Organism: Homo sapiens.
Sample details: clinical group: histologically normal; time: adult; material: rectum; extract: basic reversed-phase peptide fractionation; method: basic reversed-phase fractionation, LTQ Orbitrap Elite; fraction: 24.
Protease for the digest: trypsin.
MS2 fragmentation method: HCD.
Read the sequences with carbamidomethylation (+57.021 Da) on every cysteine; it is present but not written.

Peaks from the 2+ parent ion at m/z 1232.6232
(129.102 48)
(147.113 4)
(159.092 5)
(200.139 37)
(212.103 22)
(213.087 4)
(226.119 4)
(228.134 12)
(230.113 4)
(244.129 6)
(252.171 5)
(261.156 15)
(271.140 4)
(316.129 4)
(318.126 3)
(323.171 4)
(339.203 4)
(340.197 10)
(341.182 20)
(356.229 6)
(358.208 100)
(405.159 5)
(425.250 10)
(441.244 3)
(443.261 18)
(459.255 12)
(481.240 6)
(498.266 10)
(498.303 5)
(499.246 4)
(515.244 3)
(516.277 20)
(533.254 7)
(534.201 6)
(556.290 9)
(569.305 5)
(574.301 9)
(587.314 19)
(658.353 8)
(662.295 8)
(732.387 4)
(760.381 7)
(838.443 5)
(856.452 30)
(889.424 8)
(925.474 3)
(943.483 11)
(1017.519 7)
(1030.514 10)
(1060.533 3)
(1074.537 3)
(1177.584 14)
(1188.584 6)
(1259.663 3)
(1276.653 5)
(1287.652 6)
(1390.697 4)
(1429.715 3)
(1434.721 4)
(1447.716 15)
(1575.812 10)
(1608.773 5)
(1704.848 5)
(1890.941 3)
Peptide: NIKSMWEKGNVFSSPTAAGTPNK (99%)
Modifications: none
Theoretical neutral mass: 2463.2216 Da
Taxon: Homo sapiens
Neutral mass: 2463.232 Da
Explained peaks:
ion	m/z
y1-H2O	129.10
y1	147.11
immonium W	159.09
a2	200.14
PN internal	212.10
b2	228.13
AGT internal	230.11
y2-NH3	244.13
y2	261.16
GNV internal	271.14
WE internal	316.13
MW internal	318.13
b3-NH3	339.20
y3-H2O	340.20
y3-NH3	341.18
b3	356.23
y3	358.21
SMW internal	405.16
b4-H2O	425.25
y4-H2O	441.24
b4	443.26
y4	459.26
y5-H2O	498.27
y5-NH3	499.25
y5	516.28
KSMW internal	533.25
SMWE internal	534.20
b5-H2O	556.29
y6-H2O	569.31
b5	574.30
y6	587.31
y7	658.35
a6	732.39
b6	760.38
y9-H2O	838.44
y9	856.45
b7	889.42
y10-H2O	925.47
y10	943.48
b8	1017.52
y11	1030.51
b9	1074.54
y12	1177.58
b10	1188.58
a11	1259.66
y13	1276.65
b11	1287.65
y14	1390.70
y15-H2O	1429.72
b12	1434.72
y15	1447.72
y16	1575.81
b14	1608.77
y17	1704.85
y18	1890.94